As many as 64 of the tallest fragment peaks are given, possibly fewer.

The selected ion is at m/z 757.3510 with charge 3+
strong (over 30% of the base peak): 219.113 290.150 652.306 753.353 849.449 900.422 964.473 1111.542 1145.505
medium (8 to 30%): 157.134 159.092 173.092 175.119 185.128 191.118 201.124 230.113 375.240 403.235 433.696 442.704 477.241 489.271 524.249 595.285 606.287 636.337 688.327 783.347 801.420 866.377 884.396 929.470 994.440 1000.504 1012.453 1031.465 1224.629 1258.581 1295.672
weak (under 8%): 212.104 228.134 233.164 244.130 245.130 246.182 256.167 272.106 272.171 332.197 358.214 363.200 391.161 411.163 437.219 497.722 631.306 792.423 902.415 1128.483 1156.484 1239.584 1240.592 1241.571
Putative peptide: HSDALAGMTQINMFFENSTR - 99%
PTMs: none | Formula: C96H148N28O32S2 | Theoretical neutral mass: 2269.0256 Da | Share of listed intensity explained: 38% | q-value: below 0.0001 | From protein: Aspartate carbamoyltransferase catalytic subunit (pyrB, A1B548) | Protein positions: 38-57 | Protein's organism: Paracoccus denitrificans | Order taken from the database: H1-A4, S18-T19
Marked peaks:
1145.505,y9
900.422,y7
753.353,y6
652.306,b7
783.347,b8
1012.453,b10
1031.465,y8
606.287,y5
595.285,b6
524.249,b5
477.241,y4
1258.581,y10
175.119,y1
866.377,b9-H2O
433.696,b9-H2O^2
884.396,b9
442.704,b9^2
994.440,b10-H2O
497.722,b10-H2O^2
256.167,internal ALA
1128.483,y9-NH3
363.200,y3
1241.571,y10-NH3
411.163,b4
1240.592,b12 isotope
1239.584,b12
391.161,internal FEN
Probably co-isolated: FAALFDGGVFNEVK (2+), giving b2 219.113, y2 246.182, b3 290.150, b4 403.235, y4 489.271, y5 636.337, y7 792.423, y8 849.449, y9 964.473, y10 1111.542, y11 1224.629, y12 1295.672

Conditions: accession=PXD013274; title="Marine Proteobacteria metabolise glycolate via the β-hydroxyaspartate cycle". The sample originates from Paracoccus denitrificans PD1222. Sample conditions: strain: PD1222; material: cells; time: mid-exponential phase; extract: SDS lysate, tryptic peptides (SP3). The digestion used trypsin. Which instrument? Q Exactive.